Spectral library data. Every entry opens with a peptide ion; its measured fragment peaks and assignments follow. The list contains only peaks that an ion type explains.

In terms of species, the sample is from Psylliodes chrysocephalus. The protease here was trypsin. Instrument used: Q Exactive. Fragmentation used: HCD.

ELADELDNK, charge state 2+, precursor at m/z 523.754
[84.045 208] (E-H2O immonium)
[84.081 165] (K-NH3 immonium)
[86.097 999] (L/I immonium)
[102.056 246] (a1+)
[129.102 430] (y1-H2O+)
[130.086 101] (y1-NH3+)
[147.113 311] (y1+)
[215.139 944] (a2+)
[225.123 162] (b2-H2O+)
[243.134 221] (b2+)
[261.155 383] (y2+)
[296.159 103] (b3-H2O+)
[316.113 99] (internal ADE)
[376.183 317] (y3+)
[411.187 111] (b4-H2O+)
[489.273 396] (y4+)
[618.311 287] (y5+)
[733.337 310] (y6+)
[804.376 471] (y7+)
Chance of being right: 99%

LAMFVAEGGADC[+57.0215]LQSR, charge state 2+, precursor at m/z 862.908
[120.081 90] (F immonium)
[157.134 52] (a2+)
[175.119 82] (y1+)
[185.129 214] (b2+)
[187.071 41] (internal EG)
[219.149 77] (internal FV-CO)
[247.143 58] (internal FV)
[251.122 105] (internal MF-CO)
[262.151 89] (y2+)
[279.116 135] (internal MF)
[316.169 330] (b3+)
[318.181 90] (internal FVA)
[350.153 137] (internal AMF)
[378.186 94] (internal MFV)
[390.210 79] (y3+)
[435.243 174] (a4+)
[449.222 161] (internal AMFV)
[463.236 161] (b4+)
[503.294 48] (y4+)
[562.305 72] (b5+)
[633.342 47] (b6+)
[663.323 239] (y5+)
[778.353 122] (y6+)
[849.392 85] (y7+)
[853.905 66] (precursor-H2O++)
[906.409 214] (y8+)
[963.431 719] (y9+)
[1074.456 46] (y10-H2O+)
[1092.473 429] (y10+)
[1163.511 999] (y11+)
[1262.580 345] (y12+)
[1409.639 129] (y13+)
Chance of being right: 99%

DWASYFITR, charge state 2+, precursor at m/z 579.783
[86.097 275] (L/I immonium)
[88.040 26] (a1+)
[120.081 493] (F immonium)
[136.076 77] (Y immonium)
[159.092 122] (W immonium)
[175.119 161] (y1+)
[259.139 47] (y2-NH3+)
[274.118 999] (a2+)
[276.167 76] (y2+)
[284.103 259] (b2-H2O+)
[302.113 576] (b2+)
[373.150 93] (b3+)
[389.251 82] (y3+)
[398.170 29] (internal SYF)
[442.171 37] (b4-H2O+)
[460.183 25] (b4+)
[536.319 185] (y4+)
[699.376 100] (y5+)
[786.415 555] (y6+)
[839.441 68] (y7-H2O+)
[857.452 897] (y7+)
Chance of being right: 99%

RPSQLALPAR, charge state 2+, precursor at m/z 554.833
[86.097 919] (L/I immonium)
[112.087 84] (R-NH3 immonium)
[157.109 234] (y1-H2O+)
[175.119 516] (y1+)
[246.154 34] (y2+)
[326.183 273] (y3-NH3+)
[545.829 425] (precursor-H2O++)
[546.323 999] (precursor-NH3++)
[653.367 73] (b6+)
[738.461 74] (a7+)
[766.455 250] (b7+)
[906.549 75] (a9+)
[934.545 122] (b9+)
[952.558 224] (y9+)
Chance of being right: 99%

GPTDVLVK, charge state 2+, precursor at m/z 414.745
[70.066 720] (P immonium)
[72.081 390] (V immonium)
[74.060 40] (T immonium)
[84.081 117] (K-NH3 immonium)
[86.097 999] (L/I immonium)
[88.040 56] (D immonium)
[127.087 658] (a2+)
[129.102 188] (y1-H2O+)
[130.086 149] (y1-NH3+)
[147.113 317] (y1+)
[155.081 333] (b2+)
[185.165 388] (internal VL-CO)
[213.159 188] (internal VL)
[246.181 145] (y2+)
[256.127 44] (b3+)
[316.150 83] (internal TDV)
[328.184 42] (internal DVL)
[328.702 56] (y6-H2O++)
[359.268 64] (y3+)
[386.234 341] (y7++)
[405.740 127] (precursor-H2O++)
[406.234 48] (precursor-NH3++)
[429.234 51] (internal TDVL)
[458.332 87] (y4+)
[573.359 102] (y5+)
[674.408 161] (y6+)
Chance of being right: 99%